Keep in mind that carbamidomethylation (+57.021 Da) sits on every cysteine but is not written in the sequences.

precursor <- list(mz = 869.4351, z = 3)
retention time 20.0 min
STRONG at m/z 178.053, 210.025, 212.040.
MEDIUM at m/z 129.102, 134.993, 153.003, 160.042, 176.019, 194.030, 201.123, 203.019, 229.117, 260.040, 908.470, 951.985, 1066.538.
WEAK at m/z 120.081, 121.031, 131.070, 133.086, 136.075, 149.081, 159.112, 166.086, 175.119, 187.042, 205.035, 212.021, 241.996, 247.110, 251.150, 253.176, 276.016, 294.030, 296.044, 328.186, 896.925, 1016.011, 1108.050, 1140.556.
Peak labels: y1 at 175.12; y17++ at 908.47; y18++ at 951.99; y19++ at 1016.01; y20++ at 1066.54; b2 at 229.12; b3 at 328.19; a2 at 201.12
Best hit: DIVM(ox)TQSPATLSVTPGDRVSLSCR (good)
Calculated mass: 2605.2840 Da
Precursor mass error: -0.2 ppm
Share of listed intensity explained: 17%
Bond coverage: 7 of 23
Precursor neutral mass: 2605.283 Da

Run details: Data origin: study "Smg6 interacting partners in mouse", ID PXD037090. The sample originates from Mus musculus. Sample details: material: testis lysate; treatment: immunoprecipitation with anti-SMG6. Cleavage enzyme: trypsin. Run on LTQ Orbitrap Elite, fragmented with HCD.